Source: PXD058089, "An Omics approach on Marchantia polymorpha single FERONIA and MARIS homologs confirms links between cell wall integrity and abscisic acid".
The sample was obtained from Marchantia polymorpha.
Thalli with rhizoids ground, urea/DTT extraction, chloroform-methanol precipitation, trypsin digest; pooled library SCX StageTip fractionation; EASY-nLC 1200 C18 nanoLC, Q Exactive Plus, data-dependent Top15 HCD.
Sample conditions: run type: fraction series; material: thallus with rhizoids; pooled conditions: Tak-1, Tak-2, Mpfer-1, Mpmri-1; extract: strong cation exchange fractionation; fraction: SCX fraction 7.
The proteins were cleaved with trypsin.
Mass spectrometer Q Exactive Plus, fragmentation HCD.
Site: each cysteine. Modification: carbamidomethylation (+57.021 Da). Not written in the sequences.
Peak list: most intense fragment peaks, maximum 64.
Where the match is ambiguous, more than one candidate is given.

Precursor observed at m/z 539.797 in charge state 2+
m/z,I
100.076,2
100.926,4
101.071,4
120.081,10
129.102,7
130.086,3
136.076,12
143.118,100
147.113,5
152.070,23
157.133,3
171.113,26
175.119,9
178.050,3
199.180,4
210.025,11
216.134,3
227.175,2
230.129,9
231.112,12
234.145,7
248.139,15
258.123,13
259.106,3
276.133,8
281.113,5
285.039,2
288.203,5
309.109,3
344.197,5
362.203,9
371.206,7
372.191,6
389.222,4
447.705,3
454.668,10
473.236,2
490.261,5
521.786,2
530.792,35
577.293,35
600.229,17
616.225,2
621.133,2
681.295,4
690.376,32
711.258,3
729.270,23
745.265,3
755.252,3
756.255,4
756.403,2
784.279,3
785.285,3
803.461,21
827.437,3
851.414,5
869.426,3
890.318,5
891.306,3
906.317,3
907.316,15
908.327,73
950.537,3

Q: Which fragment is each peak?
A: 101.071 = a1; 120.081 = imm F; 129.102 = y1-H2O; 130.086 = y1-NH3; 147.113 = y1; 216.134 = y2-H2O; 234.145 = y2; 248.139 = a2; 258.123 = b2-H2O; 259.106 = b2-NH3; 276.133 = b2; 362.203 = y4; 371.206 = b3-H2O; 372.191 = b3-NH3; 389.222 = b3; 473.236 = y5-NH3; 490.261 = y5; 530.792 = prec-H2O++; 577.293 = y6; 690.376 = y7; 756.403 = b7-H2O; 803.461 = y8; 827.437 = b8-H2O; 950.537 = y9

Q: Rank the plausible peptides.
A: QFILSQGASK
Confidence: 0.99
Also possible: -

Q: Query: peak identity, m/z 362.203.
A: m/z: 362.203 | Ion: y4 | Description: the last 4 residues (GASK), charge 1+

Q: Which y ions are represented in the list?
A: y1, y2, y4, y5, y6, y7, y8 and y9.

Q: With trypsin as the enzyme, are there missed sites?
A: Zero.

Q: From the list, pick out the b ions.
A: b2 and b3.